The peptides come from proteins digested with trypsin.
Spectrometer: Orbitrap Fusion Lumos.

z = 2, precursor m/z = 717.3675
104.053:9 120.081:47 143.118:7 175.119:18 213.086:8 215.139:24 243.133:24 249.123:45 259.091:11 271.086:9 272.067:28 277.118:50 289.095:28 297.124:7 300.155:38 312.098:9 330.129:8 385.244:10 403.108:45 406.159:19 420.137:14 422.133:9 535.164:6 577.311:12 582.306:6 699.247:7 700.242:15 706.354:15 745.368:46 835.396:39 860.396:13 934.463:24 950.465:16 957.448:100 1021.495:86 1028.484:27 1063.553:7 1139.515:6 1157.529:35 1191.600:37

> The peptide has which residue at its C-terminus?
The residue is arginine (R).

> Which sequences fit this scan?
LEGISVEEAMVTR
Certainty: very strong

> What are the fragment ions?
175.119 = y1, 577.311 = y5, 706.354 = y6, 835.396 = y7, 934.463 = y8, 1021.495 = y9, 1191.600 = y11, 243.133 = b2, 300.155 = b3, 215.139 = a2, 330.129 = internal EEA, 104.053 = imm(M)

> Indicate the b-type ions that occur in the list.
b2 and b3.